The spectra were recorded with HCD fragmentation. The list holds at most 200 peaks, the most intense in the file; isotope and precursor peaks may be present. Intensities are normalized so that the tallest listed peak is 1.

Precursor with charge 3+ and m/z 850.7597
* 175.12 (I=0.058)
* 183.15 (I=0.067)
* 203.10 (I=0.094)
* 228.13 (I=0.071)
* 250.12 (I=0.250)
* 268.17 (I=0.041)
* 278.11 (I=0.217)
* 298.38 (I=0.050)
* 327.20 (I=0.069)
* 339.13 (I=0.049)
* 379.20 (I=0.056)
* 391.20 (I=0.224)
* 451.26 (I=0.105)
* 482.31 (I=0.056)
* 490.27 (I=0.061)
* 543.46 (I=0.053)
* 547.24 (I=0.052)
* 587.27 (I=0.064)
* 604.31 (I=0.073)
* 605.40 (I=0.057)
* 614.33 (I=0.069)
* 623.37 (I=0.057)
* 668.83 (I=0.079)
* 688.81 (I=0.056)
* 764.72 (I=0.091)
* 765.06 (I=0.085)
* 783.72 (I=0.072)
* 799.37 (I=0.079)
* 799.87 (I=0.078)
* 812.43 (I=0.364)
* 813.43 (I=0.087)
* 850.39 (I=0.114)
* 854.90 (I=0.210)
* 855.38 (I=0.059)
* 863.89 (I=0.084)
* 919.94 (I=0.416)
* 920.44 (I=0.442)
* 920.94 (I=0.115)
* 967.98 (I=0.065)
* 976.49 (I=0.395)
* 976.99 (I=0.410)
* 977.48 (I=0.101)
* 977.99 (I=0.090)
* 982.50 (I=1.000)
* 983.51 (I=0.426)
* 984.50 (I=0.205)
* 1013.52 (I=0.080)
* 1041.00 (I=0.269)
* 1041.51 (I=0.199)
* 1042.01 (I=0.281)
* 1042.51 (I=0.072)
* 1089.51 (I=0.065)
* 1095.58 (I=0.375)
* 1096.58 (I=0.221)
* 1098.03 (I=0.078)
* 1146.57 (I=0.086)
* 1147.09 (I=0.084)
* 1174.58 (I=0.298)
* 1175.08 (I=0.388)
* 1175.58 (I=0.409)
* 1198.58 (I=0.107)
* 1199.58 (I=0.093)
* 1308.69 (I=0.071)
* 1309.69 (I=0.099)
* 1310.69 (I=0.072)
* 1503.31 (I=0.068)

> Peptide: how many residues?
22 residues in total.

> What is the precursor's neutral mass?
Result 2549.257 Da; calc: (m/z − 1.00728) × 3.

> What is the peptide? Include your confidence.
TTGPLELLQFDHGQSNPTYYIR - firm, 99%

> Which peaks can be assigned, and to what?
175.12 is y1; 203.10 is b2; 268.17 is int(GPL); 451.26 is y3; 614.33 is y4; 799.37 is y13^2; 799.87 is y13^2 13C; 812.43 is y6; 813.43 is y6 13C; 854.90 is y14-NH3^2; 919.94 is y15^2; 920.44 is y15^2 13C; 920.94 is y15^2 13C2; 967.98 is y16-NH3^2; 976.49 is y16^2; 976.99 is y16^2 13C; 977.48 is y16^2 13C2; 1041.00 is y17^2; 1041.51 is y17^2 13C; 1042.01 is y17^2 13C2; 1042.51 is y17^2 13C3; 1174.58 is y20^2; 1175.08 is y20^2 13C; 1175.58 is y20^2 13C2; 1198.58 is y10; 1199.58 is y10 13C

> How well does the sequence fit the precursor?
m/z (calc) = 850.7590; error = +0.9 ppm.